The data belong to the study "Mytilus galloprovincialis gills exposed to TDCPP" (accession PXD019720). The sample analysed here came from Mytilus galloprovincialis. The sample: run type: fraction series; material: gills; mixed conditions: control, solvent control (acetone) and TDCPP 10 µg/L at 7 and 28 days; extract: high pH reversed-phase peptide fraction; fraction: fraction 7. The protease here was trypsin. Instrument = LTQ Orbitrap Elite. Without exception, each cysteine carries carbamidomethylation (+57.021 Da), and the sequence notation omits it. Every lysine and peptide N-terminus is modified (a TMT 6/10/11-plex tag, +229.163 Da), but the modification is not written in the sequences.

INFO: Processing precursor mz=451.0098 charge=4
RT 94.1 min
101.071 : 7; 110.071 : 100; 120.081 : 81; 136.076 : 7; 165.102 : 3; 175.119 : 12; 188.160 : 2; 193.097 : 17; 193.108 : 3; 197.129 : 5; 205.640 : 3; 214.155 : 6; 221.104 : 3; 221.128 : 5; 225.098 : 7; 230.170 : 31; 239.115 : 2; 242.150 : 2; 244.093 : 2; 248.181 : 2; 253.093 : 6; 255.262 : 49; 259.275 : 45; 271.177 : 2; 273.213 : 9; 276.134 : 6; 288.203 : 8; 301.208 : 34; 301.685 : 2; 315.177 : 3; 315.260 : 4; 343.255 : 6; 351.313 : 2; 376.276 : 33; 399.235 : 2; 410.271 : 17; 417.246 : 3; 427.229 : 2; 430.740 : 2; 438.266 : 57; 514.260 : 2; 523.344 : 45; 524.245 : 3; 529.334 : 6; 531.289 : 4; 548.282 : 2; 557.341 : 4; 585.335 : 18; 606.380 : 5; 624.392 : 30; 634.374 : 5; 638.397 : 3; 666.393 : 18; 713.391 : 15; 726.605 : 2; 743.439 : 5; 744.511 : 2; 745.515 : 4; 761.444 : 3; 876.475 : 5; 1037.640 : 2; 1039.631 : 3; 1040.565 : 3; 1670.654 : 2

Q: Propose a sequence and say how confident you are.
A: AHFQIVDHTFK - 0.99

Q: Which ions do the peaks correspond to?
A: immonium Q (101.071), immonium H (110.071), immonium F (120.081), internal QI-28 (214.155), internal HT-18 (221.104), internal DH-28 (225.098), intact tag (230.170), internal HT (239.115), internal QI (242.150), internal DH (253.093), a1 (273.213), internal FQ (276.134), b1 (301.208), y1 (376.276), a2 (410.271), b2 (438.266), y2 (523.344), a3 (557.341), b3 (585.335), y3-18 (606.380), y3 (624.392), b4 (713.391), y4-18 (743.439), y4 (761.444), y5 (876.475), b7 (1040.565)